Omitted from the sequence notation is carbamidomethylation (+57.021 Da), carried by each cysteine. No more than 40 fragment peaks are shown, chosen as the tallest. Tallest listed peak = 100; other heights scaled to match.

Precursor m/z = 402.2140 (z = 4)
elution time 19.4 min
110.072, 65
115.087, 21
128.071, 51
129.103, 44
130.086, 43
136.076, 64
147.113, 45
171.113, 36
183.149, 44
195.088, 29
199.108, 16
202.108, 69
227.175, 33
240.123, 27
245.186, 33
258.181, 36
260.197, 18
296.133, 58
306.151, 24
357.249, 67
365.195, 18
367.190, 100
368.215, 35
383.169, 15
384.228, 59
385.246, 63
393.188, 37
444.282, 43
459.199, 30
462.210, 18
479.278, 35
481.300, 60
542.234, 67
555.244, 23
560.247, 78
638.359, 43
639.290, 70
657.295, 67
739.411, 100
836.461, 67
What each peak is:
imm H 110.072
y1-H2O 129.103
y1-NH3 130.086
imm Y 136.076
y1 147.113
int. TP-CO 171.113
int. GH 195.088
int. TP 199.108
y2 260.197
b3 296.133
y3 357.249
int. TGHS 383.169
int. PTGH 393.188
y4 444.282
b4 459.199
b5-H2O 542.234
b5 560.247
y6 638.359
b6-H2O 639.290
b6 657.295
y7 739.411
y8 836.461
Putative peptide: TGHYTPIPTGHSPLK - 99%
PTMs: none | Chemical formula: C73H112N20O21 | Precursor error: -2.6 ppm | Bond coverage: 11 of 14 | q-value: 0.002 | Measured neutral mass: 1604.827 Da

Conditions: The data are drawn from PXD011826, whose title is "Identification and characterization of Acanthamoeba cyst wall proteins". Sampled organism(s): Acanthamoeba castellanii str. Neff. Sample conditions: strain: Neff; material: purified mature cyst walls. Peptides were generated by digestion with trypsin.